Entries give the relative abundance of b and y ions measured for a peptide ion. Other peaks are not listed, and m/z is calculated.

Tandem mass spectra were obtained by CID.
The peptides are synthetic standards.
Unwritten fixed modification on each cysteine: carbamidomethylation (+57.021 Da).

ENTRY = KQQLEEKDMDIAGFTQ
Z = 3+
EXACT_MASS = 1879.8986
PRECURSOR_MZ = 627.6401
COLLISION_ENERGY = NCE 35
m/z RelativeIntensity assignment
248.124 0.08 y2
452.214 0.04 y4
498.303 0.03 b4
500.259 0.04 b8 2+
523.251 0.07 y5
563.266 0.03 y10 2+
565.779 0.05 b9 2+
679.835 0.18 b11 2+
715.353 0.15 b12 2+
743.864 0.10 b13 2+
748.851 0.01 y13 2+
751.362 0.03 y7
756.389 0.03 b6
812.880 0.02 y14 2+
817.398 0.71 b14 2+
867.922 1.00 b15 2+
876.909 0.04 y15 2+
884.484 0.01 b7

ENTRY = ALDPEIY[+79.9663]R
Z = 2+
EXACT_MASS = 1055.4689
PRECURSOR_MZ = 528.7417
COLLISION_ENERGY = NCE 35
m/z RelativeIntensity assignment
175.119 0.02 y1
185.128 0.14 b2
300.155 0.41 b3
379.168 0.49 y5 2+
397.208 0.01 b4
418.149 0.06 y2
436.681 0.53 y6 2+
493.223 0.04 y7 2+
639.335 0.04 b6
660.275 0.01 y4
757.328 1.00 y5
872.355 0.48 y6
882.365 0.01 b7

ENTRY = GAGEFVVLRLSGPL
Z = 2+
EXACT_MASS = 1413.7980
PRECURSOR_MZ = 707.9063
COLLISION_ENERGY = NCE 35
m/z RelativeIntensity assignment
229.155 0.15 y2
286.176 0.39 y3
315.130 0.03 b4
373.208 0.09 y4
462.198 0.07 b5
465.264 0.01 b9 2+
477.311 0.02 y9 2+
486.292 0.33 y5
521.806 0.01 b10 2+
550.845 0.02 y10 2+
561.267 0.19 b6
565.322 0.04 b11 2+
593.833 0.10 b12 2+
615.366 0.05 y11 2+
642.393 0.88 y6
643.877 0.26 y12 2+
660.335 0.21 b7
679.396 0.20 y13 2+
755.477 0.44 y7
773.419 0.29 b8
854.546 0.47 y8
929.520 0.55 b9
953.614 0.23 y9
1042.604 0.32 b10
1100.683 0.12 y10
1129.636 1.00 b11
1186.658 0.20 b12

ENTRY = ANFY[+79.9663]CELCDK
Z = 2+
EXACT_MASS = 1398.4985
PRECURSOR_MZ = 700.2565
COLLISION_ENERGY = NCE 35
m/z RelativeIntensity assignment
262.140 0.06 y2
333.156 0.06 b3
422.170 0.31 y3
534.182 0.01 y7 2+
535.254 0.14 y4
576.185 0.15 b4
607.717 1.00 y8 2+
664.297 0.19 y5
736.216 0.03 b5
824.328 0.41 y6
865.259 0.10 b6
978.343 0.16 b7
1067.357 0.39 y7
1138.373 0.06 b8
1214.426 0.26 y8
1253.400 0.05 b9

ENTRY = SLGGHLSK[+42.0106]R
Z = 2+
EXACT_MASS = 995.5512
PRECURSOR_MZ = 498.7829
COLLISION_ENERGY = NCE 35
m/z RelativeIntensity assignment
175.119 0.03 y1
201.123 0.05 b2
258.145 0.01 b3
315.166 0.01 b4
341.703 0.25 y5 2+
345.224 0.04 y2
370.214 0.13 y6 2+
398.725 1.00 y7 2+
432.257 0.39 y3
452.225 0.17 b5
455.267 0.13 y8 2+
545.341 0.38 y4
565.309 0.16 b6
652.341 0.02 b7
682.399 0.11 y5
739.421 0.05 y6
796.442 0.39 y7
822.447 0.04 b8

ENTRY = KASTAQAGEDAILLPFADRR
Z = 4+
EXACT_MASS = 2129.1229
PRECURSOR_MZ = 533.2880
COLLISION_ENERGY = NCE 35
m/z RelativeIntensity assignment
175.119 0.03 y1
200.139 0.02 b2
230.132 0.02 b5 2+
287.171 0.01 b3
294.161 0.14 b6 2+
329.680 0.17 b7 2+
331.220 0.05 y2
332.680 0.01 y5 2+
358.190 0.07 b8 2+
367.557 0.06 y9 3+
381.206 0.07 y6 2+
388.219 0.04 b4
391.236 0.02 y10 3+
422.712 0.11 b9 2+
429.579 0.04 y11 3+
437.748 0.33 y7 2+
446.247 0.03 y3
459.256 0.24 b5
472.593 0.06 y12 3+
480.225 0.25 b10 2+
491.600 0.12 y13 3+
494.290 0.54 y8 2+
515.744 0.75 b11 2+
517.284 0.11 y4
550.832 0.36 y9 2+
557.965 0.35 y15 3+
572.286 0.13 b12 2+
581.644 0.03 y16 3+
586.351 0.34 y10 2+
587.315 0.34 b6
615.327 0.09 y17 3+
628.828 0.06 b13 2+
643.864 0.38 y11 2+
644.338 0.65 y18 3+
652.678 0.03 b19 3+
658.352 0.15 b7
664.353 0.01 y5
668.017 0.04 y19 3+
685.370 0.06 b14 2+
708.386 0.44 y12 2+
715.373 0.08 b8
733.896 0.02 b15 2+
736.896 1.00 y13 2+
772.415 0.75 y14 2+
836.444 0.03 y15 2+
844.416 0.04 b9
959.443 0.01 b10
1030.480 0.03 b11

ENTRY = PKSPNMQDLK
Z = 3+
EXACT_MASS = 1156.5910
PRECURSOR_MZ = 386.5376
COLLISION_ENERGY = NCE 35
m/z RelativeIntensity assignment
130.602 0.01 y2 2+
147.113 0.03 y1
226.155 0.04 b2
260.197 0.39 y2
262.645 0.01 b5 2+
313.187 0.01 b3
317.665 0.01 y5 2+
328.165 0.01 b6 2+
375.224 0.08 y3
449.708 1.00 b8 2+
466.729 0.01 y8 2+
503.282 0.05 y4
524.283 0.01 b5
530.776 0.03 y9 2+
634.323 0.03 y5

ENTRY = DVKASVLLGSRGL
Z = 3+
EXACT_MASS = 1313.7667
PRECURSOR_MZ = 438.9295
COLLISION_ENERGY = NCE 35
m/z RelativeIntensity assignment
215.103 0.03 b2
245.143 0.04 y5 2+
301.685 0.33 y6 2+
343.198 0.08 b3
345.224 0.02 y3
357.213 0.20 b7 2+
358.227 0.08 y7 2+
414.235 0.61 b4
432.257 0.07 y4
442.266 0.02 b9 2+
485.782 0.03 b10 2+
486.795 0.01 y10 2+
489.278 1.00 y5
550.843 0.04 y11 2+
563.833 0.04 b11 2+
592.343 0.06 b12 2+
600.335 0.20 b6
602.362 0.22 y6
713.419 0.52 b7
715.446 0.05 y7
826.503 0.01 b8